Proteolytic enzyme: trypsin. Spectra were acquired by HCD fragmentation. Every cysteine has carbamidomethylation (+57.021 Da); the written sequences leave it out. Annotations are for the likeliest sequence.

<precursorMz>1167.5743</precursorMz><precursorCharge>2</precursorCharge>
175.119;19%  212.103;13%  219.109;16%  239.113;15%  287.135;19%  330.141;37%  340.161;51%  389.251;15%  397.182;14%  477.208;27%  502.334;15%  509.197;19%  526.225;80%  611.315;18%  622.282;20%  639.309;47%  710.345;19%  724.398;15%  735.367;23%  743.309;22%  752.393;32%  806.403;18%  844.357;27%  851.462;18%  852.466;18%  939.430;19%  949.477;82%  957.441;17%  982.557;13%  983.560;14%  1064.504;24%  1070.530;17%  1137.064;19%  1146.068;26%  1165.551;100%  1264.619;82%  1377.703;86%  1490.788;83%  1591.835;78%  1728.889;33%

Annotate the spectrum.
175.119 y1 | 239.113 int(HT) | 330.141 b3 | 389.251 y3 | 477.208 b4 | 502.334 y4 | 743.309 b6 | 844.357 b7 | 939.430 b8-H2O | 949.477 y8 | 957.441 b8 | 1064.504 y9 | 1070.530 b9 | 1165.551 y10 | 1264.619 y11 | 1377.703 y12 | 1490.788 y13 | 1591.835 y14 | 1728.889 y15

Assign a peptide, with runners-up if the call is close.
[+43.0058]-SAQFEHTLLVTDTGCEILTR, secure, 99%